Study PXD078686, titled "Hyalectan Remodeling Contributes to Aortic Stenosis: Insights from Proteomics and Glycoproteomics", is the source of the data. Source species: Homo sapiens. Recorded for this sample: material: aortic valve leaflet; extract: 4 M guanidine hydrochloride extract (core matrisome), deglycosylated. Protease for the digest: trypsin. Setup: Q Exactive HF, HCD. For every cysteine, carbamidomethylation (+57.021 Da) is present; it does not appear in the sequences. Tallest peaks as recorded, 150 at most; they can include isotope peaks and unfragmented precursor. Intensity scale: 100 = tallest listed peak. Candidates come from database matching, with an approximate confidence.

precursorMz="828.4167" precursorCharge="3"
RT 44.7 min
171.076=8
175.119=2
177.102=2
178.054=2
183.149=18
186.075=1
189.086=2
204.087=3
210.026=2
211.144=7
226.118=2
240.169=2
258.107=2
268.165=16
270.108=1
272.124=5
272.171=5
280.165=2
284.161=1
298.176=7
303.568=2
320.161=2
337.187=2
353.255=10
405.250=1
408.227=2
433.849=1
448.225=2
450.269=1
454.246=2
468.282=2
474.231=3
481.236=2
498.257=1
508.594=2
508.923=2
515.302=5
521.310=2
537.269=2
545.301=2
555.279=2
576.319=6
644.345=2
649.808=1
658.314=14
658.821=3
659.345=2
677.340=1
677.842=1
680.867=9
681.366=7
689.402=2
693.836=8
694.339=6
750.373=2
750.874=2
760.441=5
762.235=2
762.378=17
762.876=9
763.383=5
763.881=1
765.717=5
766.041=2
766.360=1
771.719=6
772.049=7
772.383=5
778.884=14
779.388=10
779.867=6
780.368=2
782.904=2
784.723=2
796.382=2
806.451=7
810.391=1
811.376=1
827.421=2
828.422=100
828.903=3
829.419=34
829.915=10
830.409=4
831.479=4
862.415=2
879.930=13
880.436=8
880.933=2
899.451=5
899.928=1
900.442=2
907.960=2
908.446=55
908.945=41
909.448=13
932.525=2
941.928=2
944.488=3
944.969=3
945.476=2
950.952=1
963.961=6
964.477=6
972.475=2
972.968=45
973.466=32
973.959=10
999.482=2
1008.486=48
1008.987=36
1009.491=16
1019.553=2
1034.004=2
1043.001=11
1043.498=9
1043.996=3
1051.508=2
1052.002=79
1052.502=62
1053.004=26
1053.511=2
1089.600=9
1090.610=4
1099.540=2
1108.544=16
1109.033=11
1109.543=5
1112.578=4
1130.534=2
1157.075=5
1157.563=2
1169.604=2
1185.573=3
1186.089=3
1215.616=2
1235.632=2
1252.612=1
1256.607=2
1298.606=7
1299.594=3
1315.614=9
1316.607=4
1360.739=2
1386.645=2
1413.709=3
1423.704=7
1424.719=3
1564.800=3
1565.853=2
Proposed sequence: LGPLSAEGTTGLAPAGQ(deam)TSEESRPR, 0.95
Formula: C103H171N31O40; Calculated mass: 2482.2300 Da; Share of listed intensity explained: 64%; Order taken from the database: P14-Q17, T18-E20, S22-R23
Fragment matches: 171.076 is internal TS-H2O | 175.119 is y1 | 183.149 is internal PL-CO | 189.086 is internal TS | 211.144 is internal PL | 226.118 is internal PAG | 240.169 is a3 | 258.107 is internal AEG | 268.165 is b3 | 272.171 is y2 | 280.165 is internal PLS-H2O | 298.176 is internal PLS | 450.269 is b5-H2O | 468.282 is b5 | 481.236 is y8++ | 498.257 is internal PLSAE | 515.302 is y4 | 521.310 is b6-H2O | 555.279 is internal PLSAEG | 644.345 is y5 | 649.808 is y12-NH3++ | 658.314 is y12++ | 658.821 is y12++ isotope | 693.836 is y13++ | 694.339 is y13++ isotope | 750.373 is y14++ | 750.874 is y14++ isotope | 771.719 is y23+++ | 772.049 is y23+++ isotope | 772.383 is y23+++ 2nd isotope | 778.884 is y15++ | 779.388 is y15++ isotope | 879.930 is y17++ | 880.436 is y17++ isotope | 880.933 is y17++ 2nd isotope | 899.451 is y18-H2O++ | 899.928 is y18-NH3++ | 908.446 is y18++ | 908.945 is y18++ isotope | 909.448 is y18++ 2nd isotope | 963.961 is y19-H2O++ | 972.968 is y19++ | 973.466 is y19++ isotope | 973.959 is y19++ 2nd isotope | 999.482 is y20-H2O++ | 1008.486 is y20++ | 1008.987 is y20++ isotope | 1009.491 is y20++ 2nd isotope | 1043.001 is y21-H2O++ | 1043.498 is y21-H2O++ isotope | 1043.996 is y21-H2O++ 2nd isotope | 1052.002 is y21++ | 1052.502 is y21++ isotope | 1053.004 is y21++ 2nd isotope | 1053.511 is y21++ 3rd isotope | 1099.540 is y22-H2O++ | 1108.544 is y22++ | 1157.075 is y23++ | 1185.573 is y24++ | 1298.606 is y12-NH3 | 1315.614 is y12 | 1316.607 is y12 isotope | 1386.645 is y13